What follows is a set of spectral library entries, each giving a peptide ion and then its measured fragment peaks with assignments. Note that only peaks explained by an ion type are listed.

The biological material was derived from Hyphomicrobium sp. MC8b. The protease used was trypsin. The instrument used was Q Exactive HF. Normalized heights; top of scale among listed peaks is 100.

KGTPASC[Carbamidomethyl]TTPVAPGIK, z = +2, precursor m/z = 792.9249
MZ 129.102 INT 24 y1-H2O
MZ 130.086 INT 12 y1-NH3
MZ 147.113 INT 19 y1
MZ 155.081 INT 29 int. PG
MZ 169.097 INT 12 b2-NH3
MZ 186.124 INT 8 b2
MZ 226.119 INT 9 int. APG
MZ 238.119 INT 2 int. GTP-H2O
MZ 256.130 INT 7 int. GTP
MZ 260.197 INT 13 y2
MZ 268.166 INT 23 int. PVA
MZ 269.162 INT 9 b3-H2O
MZ 287.171 INT 10 b3
MZ 317.219 INT 10 y3
MZ 339.204 INT 4 int. APGI
MZ 396.260 INT 3 y4-H2O
MZ 414.271 INT 100 y4
MZ 416.161 INT 3 int. PASC[Carbamidomethyl]
MZ 422.242 INT 2 int. PVAPG
MZ 443.710 INT 3 b9-H2O++
MZ 485.309 INT 19 y5
MZ 649.843 INT 4 y13++
MZ 681.430 INT 24 y7
MZ 782.475 INT 4 y8
MZ 883.537 INT 6 y9
MZ 886.407 INT 11 b9-H2O
MZ 904.416 INT 18 b9
MZ 1043.548 INT 3 y10
MZ 1100.542 INT 9 b11
MZ 1130.586 INT 11 y11
MZ 1143.576 INT 2 a12
MZ 1153.555 INT 7 b12-H2O
MZ 1171.578 INT 17 b12
MZ 1298.663 INT 18 y13
MZ 1325.646 INT 3 b14
MZ 1456.726 INT 3 y15
Certainty: very high